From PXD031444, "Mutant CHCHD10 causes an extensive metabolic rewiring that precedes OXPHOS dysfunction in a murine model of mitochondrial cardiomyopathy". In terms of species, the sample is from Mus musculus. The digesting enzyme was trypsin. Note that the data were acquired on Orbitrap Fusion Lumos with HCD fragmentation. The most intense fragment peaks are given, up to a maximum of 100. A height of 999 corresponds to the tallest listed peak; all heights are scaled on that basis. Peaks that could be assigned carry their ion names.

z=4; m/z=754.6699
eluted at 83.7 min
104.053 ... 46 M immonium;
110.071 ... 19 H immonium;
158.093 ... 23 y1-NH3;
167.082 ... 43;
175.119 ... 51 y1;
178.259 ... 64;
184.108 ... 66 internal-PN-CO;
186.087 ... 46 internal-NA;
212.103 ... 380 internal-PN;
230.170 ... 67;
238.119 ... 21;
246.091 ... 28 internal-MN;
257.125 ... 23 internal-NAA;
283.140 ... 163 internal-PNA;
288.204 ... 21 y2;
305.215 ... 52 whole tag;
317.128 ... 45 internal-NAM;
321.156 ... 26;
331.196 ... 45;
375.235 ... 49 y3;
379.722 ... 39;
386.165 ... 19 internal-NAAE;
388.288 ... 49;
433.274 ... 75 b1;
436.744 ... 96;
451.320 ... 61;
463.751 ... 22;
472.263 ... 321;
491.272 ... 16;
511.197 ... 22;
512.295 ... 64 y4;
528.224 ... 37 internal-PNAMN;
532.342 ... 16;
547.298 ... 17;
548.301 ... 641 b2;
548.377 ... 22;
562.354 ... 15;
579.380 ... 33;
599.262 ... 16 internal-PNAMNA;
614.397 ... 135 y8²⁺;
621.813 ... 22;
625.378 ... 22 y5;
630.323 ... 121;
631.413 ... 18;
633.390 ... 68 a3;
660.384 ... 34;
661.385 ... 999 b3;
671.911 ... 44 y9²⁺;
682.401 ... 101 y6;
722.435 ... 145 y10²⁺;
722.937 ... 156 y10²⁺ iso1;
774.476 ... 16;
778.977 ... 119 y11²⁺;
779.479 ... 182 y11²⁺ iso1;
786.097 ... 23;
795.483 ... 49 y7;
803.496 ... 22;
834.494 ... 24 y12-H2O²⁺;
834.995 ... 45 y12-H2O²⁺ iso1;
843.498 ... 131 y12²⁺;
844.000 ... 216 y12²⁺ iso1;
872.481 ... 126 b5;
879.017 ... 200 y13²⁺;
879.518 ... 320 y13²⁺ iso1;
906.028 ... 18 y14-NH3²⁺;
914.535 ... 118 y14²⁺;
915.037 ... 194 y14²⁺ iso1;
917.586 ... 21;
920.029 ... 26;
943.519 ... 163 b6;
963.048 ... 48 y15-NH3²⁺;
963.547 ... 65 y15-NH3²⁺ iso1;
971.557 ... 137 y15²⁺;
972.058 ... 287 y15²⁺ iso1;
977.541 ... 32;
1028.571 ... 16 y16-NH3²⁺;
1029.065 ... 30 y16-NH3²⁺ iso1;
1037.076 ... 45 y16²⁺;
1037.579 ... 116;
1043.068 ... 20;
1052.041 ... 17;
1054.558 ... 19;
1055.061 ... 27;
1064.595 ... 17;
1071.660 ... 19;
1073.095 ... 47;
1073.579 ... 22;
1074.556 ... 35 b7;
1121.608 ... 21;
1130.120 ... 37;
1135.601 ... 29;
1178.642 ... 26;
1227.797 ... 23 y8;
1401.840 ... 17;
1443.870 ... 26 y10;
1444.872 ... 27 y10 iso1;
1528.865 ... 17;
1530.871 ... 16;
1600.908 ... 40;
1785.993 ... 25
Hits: {"(tmtpro)-QDLPNAMNAAEITDK(tmtpro)LGLHSLR": "very strong, 99%"}
Molecular formula: C118[13C]14H221N33[15N]4O40S
Theoretical neutral mass: 3014.6468 Da
Share of listed intensity explained: 77%
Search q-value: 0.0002
Observed mass: 3014.650 Da